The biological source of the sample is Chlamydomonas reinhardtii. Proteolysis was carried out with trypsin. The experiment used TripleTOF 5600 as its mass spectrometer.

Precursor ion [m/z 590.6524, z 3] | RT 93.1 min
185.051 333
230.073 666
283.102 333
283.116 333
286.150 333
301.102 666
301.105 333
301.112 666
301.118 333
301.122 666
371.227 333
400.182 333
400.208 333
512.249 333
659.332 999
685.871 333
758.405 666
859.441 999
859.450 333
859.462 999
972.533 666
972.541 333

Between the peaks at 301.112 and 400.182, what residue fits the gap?
Taking the difference yields 99.070, in agreement with valine (V), residue mass 99.068.

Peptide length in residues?
A total of 16 residues.

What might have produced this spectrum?
NDAVLDGLLTVFHAER
Probability: 99%
Runners-up: none close

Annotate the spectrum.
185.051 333 unassigned
230.073 666 b2
283.102 333 b3-18
283.116 333 unassigned
286.150 333 y2-18
301.102 666 unassigned
301.105 333 unassigned
301.112 666 b3
301.118 333 unassigned
301.122 666 unassigned
371.227 333 unassigned
400.182 333 b4
400.208 333 unassigned
512.249 333 y4
659.332 999 y5
685.871 333 y12^2
758.405 666 y6
859.441 999 y7
859.450 333 unassigned
859.462 999 unassigned
972.533 666 y8
972.541 333 unassigned

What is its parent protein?
Pyruvate kinase (CHLRE_06g280950v5, A0A2K3DPM5), residues 189 to 204.